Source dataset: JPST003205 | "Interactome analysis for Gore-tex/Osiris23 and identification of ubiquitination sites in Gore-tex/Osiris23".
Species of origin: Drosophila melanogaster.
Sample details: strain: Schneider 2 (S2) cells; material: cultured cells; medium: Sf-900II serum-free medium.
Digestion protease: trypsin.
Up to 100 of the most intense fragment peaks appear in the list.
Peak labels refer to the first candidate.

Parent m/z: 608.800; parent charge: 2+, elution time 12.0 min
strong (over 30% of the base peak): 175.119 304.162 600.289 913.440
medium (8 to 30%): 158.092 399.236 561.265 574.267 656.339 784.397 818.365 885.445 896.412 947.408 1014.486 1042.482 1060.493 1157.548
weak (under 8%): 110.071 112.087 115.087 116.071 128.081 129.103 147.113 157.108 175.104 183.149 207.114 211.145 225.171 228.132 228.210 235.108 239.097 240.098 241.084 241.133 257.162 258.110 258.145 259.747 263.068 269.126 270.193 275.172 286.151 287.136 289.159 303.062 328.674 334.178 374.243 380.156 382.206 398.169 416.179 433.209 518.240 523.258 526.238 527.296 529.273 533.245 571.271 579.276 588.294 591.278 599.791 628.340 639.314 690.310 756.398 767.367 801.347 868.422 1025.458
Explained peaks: 112.087 imm R-NH3, 157.108 y1-H2O, 158.092 y1-NH3, 175.119 y1, 240.098 EQ-H2O internal, 258.110 EQ internal, 270.193 b2, 286.151 y2-H2O, 287.136 y2-NH3, 304.162 y2, 328.674 b5 2+, 382.206 b3-NH3, 399.236 b3, 416.179 y3-NH3, 433.209 y3, 527.296 b4, 561.265 y4, 599.791 parent-H2O 2+, 600.289 parent-NH3 2+, 628.340 a5, 639.314 b5-NH3, 656.339 b5, 690.310 y5, 756.398 a6, 767.367 b6-NH3, 784.397 b6, 801.347 y6-NH3, 818.365 y6, 885.445 a7, 896.412 b7-NH3, 913.440 b7, 947.408 y7, 1014.486 a8, 1025.458 b8-NH3, 1042.482 b8, 1060.493 y8
Candidate: RLEQEQEER
Match confidence: 99%
Could also be: none found
Modified residues: none
Monoisotopic mass: 1215.5844 Da
Matched intensity: 76%
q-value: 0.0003
From protein: Eukaryotic translation initiation factor 3 subunit A (eIF3a, Q9VN25)
Organism: Drosophila melanogaster
Order taken from the database: none